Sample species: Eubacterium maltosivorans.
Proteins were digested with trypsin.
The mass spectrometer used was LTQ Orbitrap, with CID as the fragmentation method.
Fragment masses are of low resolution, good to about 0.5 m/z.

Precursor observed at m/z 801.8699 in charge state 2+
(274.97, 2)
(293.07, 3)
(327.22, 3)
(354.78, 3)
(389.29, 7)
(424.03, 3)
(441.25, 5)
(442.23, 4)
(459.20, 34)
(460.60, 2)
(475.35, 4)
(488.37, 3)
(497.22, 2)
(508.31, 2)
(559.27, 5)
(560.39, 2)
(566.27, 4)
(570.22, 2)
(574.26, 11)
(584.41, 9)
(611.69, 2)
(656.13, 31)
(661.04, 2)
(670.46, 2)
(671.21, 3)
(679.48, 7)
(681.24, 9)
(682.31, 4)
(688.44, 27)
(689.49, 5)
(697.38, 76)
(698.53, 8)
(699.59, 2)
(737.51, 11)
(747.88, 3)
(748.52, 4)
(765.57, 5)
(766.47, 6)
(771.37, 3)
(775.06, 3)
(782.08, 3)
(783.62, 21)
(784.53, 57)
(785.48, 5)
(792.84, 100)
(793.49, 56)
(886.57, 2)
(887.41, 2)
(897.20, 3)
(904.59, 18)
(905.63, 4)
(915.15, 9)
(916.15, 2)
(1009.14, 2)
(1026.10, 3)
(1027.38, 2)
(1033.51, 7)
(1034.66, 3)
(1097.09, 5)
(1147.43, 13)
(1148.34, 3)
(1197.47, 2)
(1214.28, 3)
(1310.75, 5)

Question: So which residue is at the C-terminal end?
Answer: The residue is lysine (K).

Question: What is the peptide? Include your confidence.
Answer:
1. EYYNETDEAVNKK (confidence 99%)

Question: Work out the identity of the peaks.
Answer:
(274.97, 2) ?
(293.07, 3) b2
(327.22, 3) ?
(354.78, 3) ?
(389.29, 7) y3
(424.03, 3) ?
(441.25, 5) ?
(442.23, 4) ?
(459.20, 34) ?
(460.60, 2) ?
(475.35, 4) ?
(488.37, 3) y4
(497.22, 2) ?
(508.31, 2) ?
(559.27, 5) y5
(560.39, 2) y5 isotope
(566.27, 4) ?
(570.22, 2) b4
(574.26, 11) y10++
(584.41, 9) ?
(611.69, 2) ?
(656.13, 31) y11++
(661.04, 2) ?
(670.46, 2) y6-H2O
(671.21, 3) ?
(679.48, 7) ?
(681.24, 9) b5-H2O
(682.31, 4) ?
(688.44, 27) y6
(689.49, 5) y6 isotope
(697.38, 76) ?
(698.53, 8) ?
(699.59, 2) ?
(737.51, 11) y12++
(747.88, 3) ?
(748.52, 4) ?
(765.57, 5) ?
(766.47, 6) ?
(771.37, 3) ?
(775.06, 3) ?
(782.08, 3) ?
(783.62, 21) ?
(784.53, 57) ?
(785.48, 5) ?
(792.84, 100) prec-H2O++
(793.49, 56) ?
(886.57, 2) y8-H2O
(887.41, 2) ?
(897.20, 3) b7-H2O
(904.59, 18) y8
(905.63, 4) y8 isotope
(915.15, 9) b7
(916.15, 2) b7 isotope
(1009.14, 2) ?
(1026.10, 3) ?
(1027.38, 2) b8-NH3
(1033.51, 7) y9
(1034.66, 3) y9 isotope
(1097.09, 5) ?
(1147.43, 13) y10
(1148.34, 3) y10 isotope
(1197.47, 2) b10-NH3
(1214.28, 3) ?
(1310.75, 5) ?